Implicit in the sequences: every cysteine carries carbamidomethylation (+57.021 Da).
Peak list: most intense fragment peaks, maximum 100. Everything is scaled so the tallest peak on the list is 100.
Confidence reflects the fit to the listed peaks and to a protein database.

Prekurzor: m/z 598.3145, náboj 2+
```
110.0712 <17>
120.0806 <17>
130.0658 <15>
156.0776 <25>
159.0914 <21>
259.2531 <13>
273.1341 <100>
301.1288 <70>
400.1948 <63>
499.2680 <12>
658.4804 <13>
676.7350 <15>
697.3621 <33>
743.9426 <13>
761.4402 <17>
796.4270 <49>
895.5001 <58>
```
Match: NWVVVGGLNTH
Conf.: 0.85
Mods: none
Formula: C54H82N16O15
Calculated mass: 1194.6146 Da
Matched intensity: 81%
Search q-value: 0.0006
Stretches of unproven order: N1-W2, V5-T10
Matched peaks:
ion	m/z
y1	156.0776
y7	697.3621
y8	796.4270
y9	895.5001
b2	301.1288
b3	400.1948
b4	499.2680
a2	273.1341
H immonium	110.0712
W immonium	159.0914

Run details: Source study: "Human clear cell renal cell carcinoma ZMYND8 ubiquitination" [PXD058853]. Organism(s): Homo sapiens. Conditions of this sample: strain: HEK293T; material: cell lysate immunoprecipitate; genotype: overexpression of tagged ZMYND8, ubiquitin and SPOP. Enzyme: trypsin. The instrument was LTQ Orbitrap Elite. Peaks come from MaxQuant's processed lists, in which most multiply charged fragments are given as 1+.